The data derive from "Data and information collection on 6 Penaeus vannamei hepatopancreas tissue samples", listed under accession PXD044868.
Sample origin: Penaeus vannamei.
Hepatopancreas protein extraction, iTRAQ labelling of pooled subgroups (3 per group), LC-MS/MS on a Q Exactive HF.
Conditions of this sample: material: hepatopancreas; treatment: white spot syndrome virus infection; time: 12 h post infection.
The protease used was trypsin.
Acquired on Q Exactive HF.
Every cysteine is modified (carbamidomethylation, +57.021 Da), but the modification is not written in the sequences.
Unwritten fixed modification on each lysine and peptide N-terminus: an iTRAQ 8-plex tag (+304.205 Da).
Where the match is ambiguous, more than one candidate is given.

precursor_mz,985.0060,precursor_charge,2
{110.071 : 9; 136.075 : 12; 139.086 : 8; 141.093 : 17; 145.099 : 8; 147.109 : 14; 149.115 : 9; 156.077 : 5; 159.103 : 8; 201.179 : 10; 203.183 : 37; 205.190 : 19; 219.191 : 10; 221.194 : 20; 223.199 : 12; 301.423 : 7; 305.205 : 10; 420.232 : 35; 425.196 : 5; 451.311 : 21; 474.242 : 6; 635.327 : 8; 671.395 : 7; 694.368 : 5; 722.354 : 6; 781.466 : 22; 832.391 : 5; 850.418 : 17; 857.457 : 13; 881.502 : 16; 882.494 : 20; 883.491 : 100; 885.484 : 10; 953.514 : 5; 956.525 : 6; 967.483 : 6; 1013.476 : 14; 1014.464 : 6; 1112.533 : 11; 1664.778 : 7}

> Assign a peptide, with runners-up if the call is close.
DTNSQYVGEGYK
Estimated probability: 99%

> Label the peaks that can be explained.
y1 (451.311) | y3 (671.395) | y5 (857.457) | y6 (956.525) | b1 (420.232) | b3 (635.327) | b4 (722.354) | b5 (850.418) | b6 (1013.476) | b7 (1112.533) | b5-H2O (832.391) | Imm-Y (136.075)

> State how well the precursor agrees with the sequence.
Compared with the calculated m/z (985.0098), the error amounts to -3.8 ppm.

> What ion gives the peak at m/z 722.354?
At m/z 722.354 the ion is b4, which denotes the first 4 residues (DTNS), charge 1+.